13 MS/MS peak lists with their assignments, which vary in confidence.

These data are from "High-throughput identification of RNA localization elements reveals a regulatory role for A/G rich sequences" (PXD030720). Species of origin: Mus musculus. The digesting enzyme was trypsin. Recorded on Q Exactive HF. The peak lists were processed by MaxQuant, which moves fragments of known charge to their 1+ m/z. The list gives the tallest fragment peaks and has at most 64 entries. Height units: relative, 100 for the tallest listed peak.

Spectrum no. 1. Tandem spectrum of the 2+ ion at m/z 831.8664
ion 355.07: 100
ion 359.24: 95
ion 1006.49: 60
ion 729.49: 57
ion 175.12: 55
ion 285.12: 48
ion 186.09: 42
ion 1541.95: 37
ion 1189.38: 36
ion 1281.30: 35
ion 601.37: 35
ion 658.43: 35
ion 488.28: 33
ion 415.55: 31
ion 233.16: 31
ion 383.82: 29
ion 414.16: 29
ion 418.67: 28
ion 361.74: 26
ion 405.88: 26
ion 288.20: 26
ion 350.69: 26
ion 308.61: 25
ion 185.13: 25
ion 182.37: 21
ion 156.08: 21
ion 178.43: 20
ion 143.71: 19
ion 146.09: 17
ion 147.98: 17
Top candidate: [Acetyl]-GANEDQEM[Oxidation]ELEALR
Confidence in the match: very high, 99%
Mass error: -1.2 ppm
Annotation: y3 at 359.24, y8 at 1006.49, y1 at 175.12, b3 at 285.12, y5 at 601.37, y4 at 488.28, b4 at 414.16, y2 at 288.20

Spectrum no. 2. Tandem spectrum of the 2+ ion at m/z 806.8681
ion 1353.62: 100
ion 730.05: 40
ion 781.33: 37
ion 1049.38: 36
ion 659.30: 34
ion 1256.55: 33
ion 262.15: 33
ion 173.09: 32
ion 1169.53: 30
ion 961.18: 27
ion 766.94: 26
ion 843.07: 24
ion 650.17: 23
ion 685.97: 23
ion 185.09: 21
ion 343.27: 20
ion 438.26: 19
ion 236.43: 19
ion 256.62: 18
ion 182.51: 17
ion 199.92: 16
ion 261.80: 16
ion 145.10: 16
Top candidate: TASPSTSSIDSTTDSR
Confidence in the match: high, 90%
Mass error: -0.5 ppm | From protein: Arf-GAP with coiled-coil, ANK repeat and PH domain-containing protein (Acap3, Q6NXL5) | Position in protein: 381-396
Annotation: y13 at 1353.62, y7 at 781.33, y12 at 1256.55, y2 at 262.15, b2 at 173.09, y11 at 1169.53, int(SP) at 185.09, a2 at 145.10

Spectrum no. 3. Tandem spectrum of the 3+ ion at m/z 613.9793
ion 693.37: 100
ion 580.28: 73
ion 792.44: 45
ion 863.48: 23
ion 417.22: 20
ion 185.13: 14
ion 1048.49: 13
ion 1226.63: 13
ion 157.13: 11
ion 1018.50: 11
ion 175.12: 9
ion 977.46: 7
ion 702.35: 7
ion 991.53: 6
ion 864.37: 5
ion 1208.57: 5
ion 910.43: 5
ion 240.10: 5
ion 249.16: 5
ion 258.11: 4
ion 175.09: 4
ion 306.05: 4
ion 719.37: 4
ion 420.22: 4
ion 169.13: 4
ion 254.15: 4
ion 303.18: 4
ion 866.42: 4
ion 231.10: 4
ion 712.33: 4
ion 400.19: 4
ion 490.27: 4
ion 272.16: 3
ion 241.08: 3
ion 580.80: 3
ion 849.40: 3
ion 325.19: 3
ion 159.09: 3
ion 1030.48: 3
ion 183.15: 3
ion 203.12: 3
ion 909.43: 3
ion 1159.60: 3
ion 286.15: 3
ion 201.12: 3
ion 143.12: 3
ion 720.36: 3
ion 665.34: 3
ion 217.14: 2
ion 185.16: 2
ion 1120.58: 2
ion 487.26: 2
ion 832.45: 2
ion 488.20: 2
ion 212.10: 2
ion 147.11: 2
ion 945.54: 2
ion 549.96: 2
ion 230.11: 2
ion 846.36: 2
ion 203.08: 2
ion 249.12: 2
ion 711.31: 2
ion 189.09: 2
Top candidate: LASAFTEEQAVLYNQR
Confidence in the match: very high, 99%
Mass error: -0.1 ppm | From protein: Signal recognition particle subunit SRP68 (Srp68, Q8BMA6) | Position in protein: 220-235
Annotation: y5 at 693.37, y4 at 580.28, y6 at 792.44, y7 at 863.48, y3 at 417.22, b2 at 185.13, b10 at 1048.49, a2 at 157.13, y1 at 175.12, b9 at 977.46, b7-H2O at 702.35, y8 at 991.53, int(EQ-H2O) at 240.10, int(EQ) at 258.11, b3-H2O at 254.15, y2 at 303.18, int(TE) at 231.10, y3-NH3 at 400.19, b5 at 490.27, b3 at 272.16, b8 at 849.40, b4-H2O at 325.19, b10-H2O at 1030.48, y2-NH3 at 286.15, b7 at 720.36, y9 at 1120.58, int(TEEQ) at 488.20, int(ASA-H2O) at 212.10, int(ASA) at 230.11, int(FT) at 249.12

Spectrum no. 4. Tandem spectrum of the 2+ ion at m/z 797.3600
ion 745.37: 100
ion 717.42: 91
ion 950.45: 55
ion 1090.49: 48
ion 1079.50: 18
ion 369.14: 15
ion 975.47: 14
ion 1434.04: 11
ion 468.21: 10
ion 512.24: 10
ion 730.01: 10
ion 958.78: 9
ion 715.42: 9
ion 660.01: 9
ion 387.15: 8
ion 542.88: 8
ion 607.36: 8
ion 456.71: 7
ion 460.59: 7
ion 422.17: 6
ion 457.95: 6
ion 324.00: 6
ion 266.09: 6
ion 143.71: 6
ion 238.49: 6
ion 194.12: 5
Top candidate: ETSSVDTEPGLEDSK
Confidence in the match: low, 60%
Other possibilities: another sequence or form (low, 40%)
Annotation: y7 at 745.37, y10 at 1090.49, y9 at 975.47, int(PGLED) at 512.24, b4-H2O at 387.15

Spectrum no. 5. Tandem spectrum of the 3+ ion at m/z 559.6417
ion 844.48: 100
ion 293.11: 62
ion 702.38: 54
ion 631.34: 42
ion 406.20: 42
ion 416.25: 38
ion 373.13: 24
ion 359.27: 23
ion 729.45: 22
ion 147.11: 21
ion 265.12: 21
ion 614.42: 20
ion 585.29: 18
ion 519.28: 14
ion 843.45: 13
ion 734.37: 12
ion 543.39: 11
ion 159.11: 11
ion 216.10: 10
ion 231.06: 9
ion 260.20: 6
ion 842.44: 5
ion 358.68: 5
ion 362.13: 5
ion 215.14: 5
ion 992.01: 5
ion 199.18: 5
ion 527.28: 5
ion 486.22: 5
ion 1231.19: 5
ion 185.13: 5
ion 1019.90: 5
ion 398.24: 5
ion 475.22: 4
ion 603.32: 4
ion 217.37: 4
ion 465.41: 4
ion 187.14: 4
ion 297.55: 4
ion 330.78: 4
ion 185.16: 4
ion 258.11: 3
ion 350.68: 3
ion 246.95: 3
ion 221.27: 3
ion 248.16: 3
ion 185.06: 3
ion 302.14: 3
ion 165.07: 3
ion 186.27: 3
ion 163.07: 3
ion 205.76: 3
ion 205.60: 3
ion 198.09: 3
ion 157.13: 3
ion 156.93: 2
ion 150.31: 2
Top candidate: YEILQSVDDAAIVIK
Confidence in the match: very high, 99%
Mass error: +0.0 ppm | From protein: Interleukin enhancer-binding factor 3 (Ilf3, Q9Z1X4) | Position in protein: 144-158
Annotation: y8 at 844.48, b2 at 293.11, b3 at 406.20, int(DDAA) at 373.13, y3 at 359.27, y7 at 729.45, y1 at 147.11, a2 at 265.12, y6 at 614.42, b4 at 519.28, b6 at 734.37, y5 at 543.39, int(QS) at 216.10, int(DD) at 231.06, y2 at 260.20, int(AI) at 185.13, int(DAA) at 258.11, int(SVD) at 302.14, int(QS-H2O) at 198.09, int(AI-CO) at 157.13

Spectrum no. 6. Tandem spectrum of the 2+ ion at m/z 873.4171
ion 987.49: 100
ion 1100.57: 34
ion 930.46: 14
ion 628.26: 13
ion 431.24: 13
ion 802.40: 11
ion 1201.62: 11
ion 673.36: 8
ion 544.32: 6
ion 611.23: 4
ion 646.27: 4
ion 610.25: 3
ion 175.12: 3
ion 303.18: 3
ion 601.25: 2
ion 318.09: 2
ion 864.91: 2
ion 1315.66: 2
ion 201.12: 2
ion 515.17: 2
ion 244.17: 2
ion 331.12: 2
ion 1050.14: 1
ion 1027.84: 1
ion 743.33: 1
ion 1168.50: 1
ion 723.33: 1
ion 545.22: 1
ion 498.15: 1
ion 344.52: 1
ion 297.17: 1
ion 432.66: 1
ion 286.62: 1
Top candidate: LSDDNTIGQEEIQQR
Confidence in the match: very high, 99%
Mass error: -1.8 ppm | From protein: Spectrin alpha chain, non-erythrocytic 1 (Sptan1, P16546) | Position in protein: 1830-1844
Annotation: y8 at 987.49, y9 at 1100.57, y7 at 930.46, b6-H2O at 628.26, y3 at 431.24, y6 at 802.40, y10 at 1201.62, y5 at 673.36, y4 at 544.32, b6 at 646.27, y1 at 175.12, y2 at 303.18, int(SDD) at 318.09, precursor-NH3 2+ at 864.91, y11 at 1315.66, b2 at 201.12, int(DNT) at 331.12, b5 at 545.22

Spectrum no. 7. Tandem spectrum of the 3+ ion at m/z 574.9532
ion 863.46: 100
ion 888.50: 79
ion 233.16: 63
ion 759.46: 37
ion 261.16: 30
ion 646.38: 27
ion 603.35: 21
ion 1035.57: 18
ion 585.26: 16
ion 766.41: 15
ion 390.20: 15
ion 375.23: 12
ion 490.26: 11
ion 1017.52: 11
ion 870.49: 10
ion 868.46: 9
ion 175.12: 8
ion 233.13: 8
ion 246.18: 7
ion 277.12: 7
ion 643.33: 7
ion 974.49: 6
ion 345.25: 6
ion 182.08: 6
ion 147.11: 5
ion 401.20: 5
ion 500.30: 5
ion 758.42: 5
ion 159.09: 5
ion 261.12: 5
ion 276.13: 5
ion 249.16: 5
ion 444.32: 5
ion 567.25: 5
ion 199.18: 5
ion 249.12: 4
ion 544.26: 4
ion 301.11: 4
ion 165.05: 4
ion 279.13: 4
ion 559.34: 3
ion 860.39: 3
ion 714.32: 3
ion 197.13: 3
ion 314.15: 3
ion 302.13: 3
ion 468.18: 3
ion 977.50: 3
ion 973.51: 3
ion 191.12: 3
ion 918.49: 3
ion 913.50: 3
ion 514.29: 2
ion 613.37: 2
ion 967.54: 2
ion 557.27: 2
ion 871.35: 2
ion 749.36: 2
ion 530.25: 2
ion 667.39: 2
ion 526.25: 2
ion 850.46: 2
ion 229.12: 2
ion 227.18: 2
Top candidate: VGDGAGGAFQPYLDSLR
Confidence in the match: high, 90%
Mass error: +0.3 ppm | From protein: Signal recognition particle receptor subunit beta (Srprb, P47758) | Position in protein: 9-25
Annotation: y7 at 863.46, y5 at 603.35, b8 at 585.26, y6 at 766.41, y3 at 375.23, y4 at 490.26, y1 at 175.12, y8-NH3 at 974.49, int(GAF) at 276.13, b8-H2O at 567.25, int(GDGA) at 301.11, b10 at 860.39, b9-H2O at 714.32, y8-H2O at 973.51, a8 at 557.27

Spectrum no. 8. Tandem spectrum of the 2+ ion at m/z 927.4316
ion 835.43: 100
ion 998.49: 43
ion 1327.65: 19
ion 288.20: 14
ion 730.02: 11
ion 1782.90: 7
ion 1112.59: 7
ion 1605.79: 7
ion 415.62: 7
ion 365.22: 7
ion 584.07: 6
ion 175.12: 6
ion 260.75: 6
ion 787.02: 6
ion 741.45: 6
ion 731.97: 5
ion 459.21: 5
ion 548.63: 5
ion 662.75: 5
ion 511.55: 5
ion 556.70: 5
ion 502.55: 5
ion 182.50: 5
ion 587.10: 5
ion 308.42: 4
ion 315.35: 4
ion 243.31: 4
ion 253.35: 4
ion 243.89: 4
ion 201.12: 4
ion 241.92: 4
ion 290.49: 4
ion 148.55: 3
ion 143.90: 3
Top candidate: FSYESELYPTFSDIR
Confidence in the match: high, 90%
Mass error: -1.8 ppm | From protein: Serine/threonine-protein kinase RIO2 (Riok2, Q9CQS5) | Position in protein: 277-291
Annotation: y7 at 835.43, y8 at 998.49, y11 at 1327.65, y2 at 288.20, y1 at 175.12, int(ESEL) at 459.21

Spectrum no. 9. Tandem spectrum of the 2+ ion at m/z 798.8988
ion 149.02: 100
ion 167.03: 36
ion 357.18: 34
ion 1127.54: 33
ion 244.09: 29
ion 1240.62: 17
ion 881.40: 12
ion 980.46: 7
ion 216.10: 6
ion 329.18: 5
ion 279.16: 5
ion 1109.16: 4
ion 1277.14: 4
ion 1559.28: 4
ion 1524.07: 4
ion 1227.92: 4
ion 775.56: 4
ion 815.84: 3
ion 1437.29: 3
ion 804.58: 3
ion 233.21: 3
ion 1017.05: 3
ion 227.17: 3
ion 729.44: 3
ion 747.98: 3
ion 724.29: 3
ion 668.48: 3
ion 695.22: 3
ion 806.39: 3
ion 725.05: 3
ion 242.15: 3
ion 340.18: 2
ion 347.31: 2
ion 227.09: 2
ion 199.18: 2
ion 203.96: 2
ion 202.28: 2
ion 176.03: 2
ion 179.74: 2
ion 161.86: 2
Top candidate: NEILFVTQDGEGFK
Confidence in the match: high, 90%
Mass error: -0.1 ppm | From protein: Inhibitor of Bruton tyrosine kinase (Ibtk, Q6ZPR6) | Position in protein: 448-461
Annotation: b3 at 357.18, y10 at 1127.54, b2 at 244.09, y11 at 1240.62, y8 at 881.40, y9 at 980.46, a2 at 216.10, a3 at 329.18

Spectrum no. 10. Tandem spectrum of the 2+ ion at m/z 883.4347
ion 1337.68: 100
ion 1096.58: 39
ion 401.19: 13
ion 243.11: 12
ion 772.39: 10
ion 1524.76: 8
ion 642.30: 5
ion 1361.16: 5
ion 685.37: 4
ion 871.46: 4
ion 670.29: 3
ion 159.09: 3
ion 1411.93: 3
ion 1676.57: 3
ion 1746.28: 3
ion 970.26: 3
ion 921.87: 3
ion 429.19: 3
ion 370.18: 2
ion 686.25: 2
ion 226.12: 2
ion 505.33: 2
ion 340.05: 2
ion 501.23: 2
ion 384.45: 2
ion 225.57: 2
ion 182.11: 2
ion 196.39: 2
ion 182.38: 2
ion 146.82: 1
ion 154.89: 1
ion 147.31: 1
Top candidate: AGNWPGSPQVSGPSPATR
Confidence in the match: high, 90%
Mass error: +0.3 ppm | From protein: Mediator of RNA polymerase II transcription subunit 14 (Med14, A2ABV5) | Position in protein: 1111-1128
Annotation: y14 at 1337.68, y11 at 1096.58, a4 at 401.19, b3 at 243.11, y8 at 772.39, a7 at 642.30, y7 at 685.37, y9 at 871.46, b7 at 670.29, immonium W at 159.09, b4 at 429.19, int(PQ) at 226.12

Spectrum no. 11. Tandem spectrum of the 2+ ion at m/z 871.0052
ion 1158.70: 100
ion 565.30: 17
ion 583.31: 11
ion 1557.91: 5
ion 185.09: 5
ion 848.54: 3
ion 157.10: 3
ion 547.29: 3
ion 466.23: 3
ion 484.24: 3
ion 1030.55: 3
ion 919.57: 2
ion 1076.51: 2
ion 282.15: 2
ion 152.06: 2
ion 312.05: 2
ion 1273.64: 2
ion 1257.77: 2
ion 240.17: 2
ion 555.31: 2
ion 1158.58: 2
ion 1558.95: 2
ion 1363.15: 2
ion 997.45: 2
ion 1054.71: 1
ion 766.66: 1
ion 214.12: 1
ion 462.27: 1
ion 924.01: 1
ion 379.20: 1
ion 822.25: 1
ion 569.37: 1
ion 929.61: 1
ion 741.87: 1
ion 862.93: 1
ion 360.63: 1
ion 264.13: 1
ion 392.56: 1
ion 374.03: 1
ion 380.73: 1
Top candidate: no confident match

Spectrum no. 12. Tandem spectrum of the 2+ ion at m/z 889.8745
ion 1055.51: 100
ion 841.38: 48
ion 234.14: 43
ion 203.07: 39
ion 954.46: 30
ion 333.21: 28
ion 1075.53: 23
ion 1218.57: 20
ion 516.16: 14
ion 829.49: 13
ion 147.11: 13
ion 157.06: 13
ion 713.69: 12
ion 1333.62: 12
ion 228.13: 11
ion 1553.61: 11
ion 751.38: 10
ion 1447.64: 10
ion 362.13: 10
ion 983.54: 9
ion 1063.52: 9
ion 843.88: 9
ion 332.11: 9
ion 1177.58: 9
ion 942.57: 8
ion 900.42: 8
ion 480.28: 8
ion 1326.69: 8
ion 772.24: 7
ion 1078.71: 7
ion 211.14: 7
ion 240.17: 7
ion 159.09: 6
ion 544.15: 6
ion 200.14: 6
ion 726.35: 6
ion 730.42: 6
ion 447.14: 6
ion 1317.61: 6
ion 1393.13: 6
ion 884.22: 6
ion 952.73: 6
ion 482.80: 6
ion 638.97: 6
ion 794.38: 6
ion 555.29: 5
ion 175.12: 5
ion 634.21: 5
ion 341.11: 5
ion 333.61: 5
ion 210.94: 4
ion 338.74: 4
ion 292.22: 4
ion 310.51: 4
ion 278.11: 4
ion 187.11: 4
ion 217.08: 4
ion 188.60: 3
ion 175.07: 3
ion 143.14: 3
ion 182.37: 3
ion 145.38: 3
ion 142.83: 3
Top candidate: SDEDNYTLDDMFVSK
Confidence in the match: very high, 99%
Mass error: -0.5 ppm | From protein: CWF19-like protein 2 (Cwf19l2, Q8BG79) | Position in protein: 622-636
Annotation: y9 at 1055.51, y7 at 841.38, y2 at 234.14, b2 at 203.07, y8 at 954.46, y3 at 333.21, y10 at 1218.57, y1 at 147.11, y12 at 1447.64, b3 at 332.11, y4 at 480.28, b5-NH3 at 544.15, y6 at 726.35, b4 at 447.14, int(NY) at 278.11, int(VS) at 187.11, a2 at 175.07

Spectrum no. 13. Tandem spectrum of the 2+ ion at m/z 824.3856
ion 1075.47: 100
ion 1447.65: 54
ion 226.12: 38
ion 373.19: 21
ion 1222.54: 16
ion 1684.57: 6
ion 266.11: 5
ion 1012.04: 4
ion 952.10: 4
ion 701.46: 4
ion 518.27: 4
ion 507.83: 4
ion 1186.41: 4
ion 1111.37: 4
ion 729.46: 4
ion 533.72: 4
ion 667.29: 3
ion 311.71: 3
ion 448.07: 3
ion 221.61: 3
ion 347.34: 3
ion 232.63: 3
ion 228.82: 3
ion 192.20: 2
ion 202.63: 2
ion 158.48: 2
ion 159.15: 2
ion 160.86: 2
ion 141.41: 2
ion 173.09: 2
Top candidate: LSPQFPSEEDSFHK
Confidence in the match: high, 90%
Mass error: -0.6 ppm | From protein: Translation initiation factor eIF2B subunit beta (Eif2b2, Q99LD9) | Position in protein: 274-287
Annotation: y9 at 1075.47, y12 at 1447.65, int(PQ) at 226.12, int(PQF) at 373.19, y10 at 1222.54, y4 at 518.27, y11-NH3 2+ at 667.29